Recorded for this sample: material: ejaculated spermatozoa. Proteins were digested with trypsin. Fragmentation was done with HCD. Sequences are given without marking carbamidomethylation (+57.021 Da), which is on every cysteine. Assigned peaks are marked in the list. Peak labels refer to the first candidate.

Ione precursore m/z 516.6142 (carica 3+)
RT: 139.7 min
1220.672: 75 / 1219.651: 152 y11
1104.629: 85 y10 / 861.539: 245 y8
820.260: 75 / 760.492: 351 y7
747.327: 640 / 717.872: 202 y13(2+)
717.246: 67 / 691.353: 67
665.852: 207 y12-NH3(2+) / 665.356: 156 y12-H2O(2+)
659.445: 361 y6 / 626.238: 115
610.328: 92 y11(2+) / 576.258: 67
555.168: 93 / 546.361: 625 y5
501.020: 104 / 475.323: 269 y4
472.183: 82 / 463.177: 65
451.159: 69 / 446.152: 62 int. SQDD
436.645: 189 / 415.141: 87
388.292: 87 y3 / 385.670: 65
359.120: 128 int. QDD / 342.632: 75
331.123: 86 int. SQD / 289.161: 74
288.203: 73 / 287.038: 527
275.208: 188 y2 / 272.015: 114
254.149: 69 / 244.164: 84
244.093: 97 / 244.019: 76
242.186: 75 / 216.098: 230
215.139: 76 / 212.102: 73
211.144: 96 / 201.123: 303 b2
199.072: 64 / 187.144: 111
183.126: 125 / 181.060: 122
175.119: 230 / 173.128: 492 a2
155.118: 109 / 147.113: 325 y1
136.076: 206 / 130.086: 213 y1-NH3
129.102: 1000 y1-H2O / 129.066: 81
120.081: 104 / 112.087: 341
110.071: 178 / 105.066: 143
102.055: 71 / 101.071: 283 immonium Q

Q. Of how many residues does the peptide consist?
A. 14 residues long.

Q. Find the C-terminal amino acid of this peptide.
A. Lysine (K).

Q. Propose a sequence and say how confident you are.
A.
1. LSQDDQTTIASLKK [0.99]

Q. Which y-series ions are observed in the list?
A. y1, y2, y3, y4, y5, y6, y7, y8, y10, y11 and y13.

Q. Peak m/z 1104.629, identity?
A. At m/z 1104.629: y10, corresponding to the last 10 residues (DQTTIASLKK), charge 1+.

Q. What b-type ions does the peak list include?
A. b2.